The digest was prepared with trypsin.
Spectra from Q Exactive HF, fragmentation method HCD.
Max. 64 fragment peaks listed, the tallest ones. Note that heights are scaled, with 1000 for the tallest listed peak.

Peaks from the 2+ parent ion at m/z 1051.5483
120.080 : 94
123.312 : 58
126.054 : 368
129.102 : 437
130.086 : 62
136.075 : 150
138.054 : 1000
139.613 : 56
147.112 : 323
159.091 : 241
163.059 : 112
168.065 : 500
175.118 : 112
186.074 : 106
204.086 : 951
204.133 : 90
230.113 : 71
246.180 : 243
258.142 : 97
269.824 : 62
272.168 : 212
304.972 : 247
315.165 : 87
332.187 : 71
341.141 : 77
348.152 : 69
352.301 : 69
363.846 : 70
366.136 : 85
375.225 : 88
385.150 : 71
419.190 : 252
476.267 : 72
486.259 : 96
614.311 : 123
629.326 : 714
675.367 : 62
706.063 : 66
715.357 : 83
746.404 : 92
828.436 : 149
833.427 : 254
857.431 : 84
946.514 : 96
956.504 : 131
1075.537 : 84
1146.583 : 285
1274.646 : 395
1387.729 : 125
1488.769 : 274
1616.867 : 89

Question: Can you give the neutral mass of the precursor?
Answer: In daltons, 2101.082, from (m/z − 1.00728) × 2.

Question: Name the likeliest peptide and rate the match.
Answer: KEEVQTLQAELSAAQTEVK (0.99)

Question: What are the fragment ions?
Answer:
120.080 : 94 ?
123.312 : 58 ?
126.054 : 368 ?
129.102 : 437 y1-H2O+
130.086 : 62 y1-NH3+
136.075 : 150 ?
138.054 : 1000 ?
139.613 : 56 ?
147.112 : 323 y1+
159.091 : 241 ?
163.059 : 112 ?
168.065 : 500 ?
175.118 : 112 ?
186.074 : 106 ?
204.086 : 951 ?
204.133 : 90 ?
230.113 : 71 internal-SAA
246.180 : 243 y2+
258.142 : 97 b2+
269.824 : 62 ?
272.168 : 212 ?
304.972 : 247 ?
315.165 : 87 ?
332.187 : 71 ?
341.141 : 77 ?
348.152 : 69 ?
352.301 : 69 ?
363.846 : 70 ?
366.136 : 85 ?
375.225 : 88 y3+
385.150 : 71 ?
419.190 : 252 ?
476.267 : 72 y4+
486.259 : 96 b4+
614.311 : 123 b5+
629.326 : 714 y12-NH3++
675.367 : 62 y6+
706.063 : 66 ?
715.357 : 83 b6+
746.404 : 92 y7+
828.436 : 149 b7+
833.427 : 254 y8+
857.431 : 84 ?
946.514 : 96 y9+
956.504 : 131 b8+
1075.537 : 84 y10+
1146.583 : 285 y11+
1274.646 : 395 y12+
1387.729 : 125 y13+
1488.769 : 274 y14+
1616.867 : 89 y15+

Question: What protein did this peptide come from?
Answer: Coiled-coil domain-containing protein 186 (Ccdc186, Q8C9S4), residues 668 to 686.

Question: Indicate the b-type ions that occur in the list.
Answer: b2, b4, b5, b6, b7 and b8.

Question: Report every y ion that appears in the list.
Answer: y1, y2, y3, y4, y6, y7, y8, y9, y10, y11, y12, y13, y14 and y15.

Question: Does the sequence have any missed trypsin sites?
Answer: missed=1; after K1.